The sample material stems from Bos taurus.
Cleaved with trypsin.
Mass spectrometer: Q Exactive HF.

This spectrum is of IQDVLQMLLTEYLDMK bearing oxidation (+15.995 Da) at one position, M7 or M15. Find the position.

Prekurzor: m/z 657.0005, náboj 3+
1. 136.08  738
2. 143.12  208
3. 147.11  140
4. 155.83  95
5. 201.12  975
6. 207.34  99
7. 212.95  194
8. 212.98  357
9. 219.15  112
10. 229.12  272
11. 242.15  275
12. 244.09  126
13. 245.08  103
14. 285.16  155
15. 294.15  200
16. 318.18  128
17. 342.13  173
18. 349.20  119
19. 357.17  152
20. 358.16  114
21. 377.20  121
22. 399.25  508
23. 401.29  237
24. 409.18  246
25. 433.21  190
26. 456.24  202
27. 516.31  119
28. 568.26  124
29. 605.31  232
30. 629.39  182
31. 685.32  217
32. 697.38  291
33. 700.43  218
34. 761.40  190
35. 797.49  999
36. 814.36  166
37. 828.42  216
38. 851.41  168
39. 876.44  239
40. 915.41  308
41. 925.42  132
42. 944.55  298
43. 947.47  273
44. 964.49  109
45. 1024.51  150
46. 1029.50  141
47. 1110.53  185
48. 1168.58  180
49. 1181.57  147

IQDVLQMLLTEYLDM[Oxidation]K, with M15 as the site. y3 at 409.18, y5 at 685.32 and y7 at 915.41 can be matched with the modification on M15, but not with it on M7.

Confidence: 90%
Peak annotations: 136.08 imm Y, 147.11 y1, 242.15 b2, 294.15 y2, 357.17 b3, 409.18 y3, 456.24 b4, 685.32 y5, 697.38 b6, 814.36 y6, 828.42 b7, 851.41 y7-CH4SO, 915.41 y7, 964.49 y8-CH4SO
Probably co-isolated: AVNWPEDIVFPALDILR/3 at m/z 656.69, with 285.16 b3, 401.29 y3, 516.31 y4, 629.39 y5, 700.43 y6, 944.55 y8, 1024.51 b9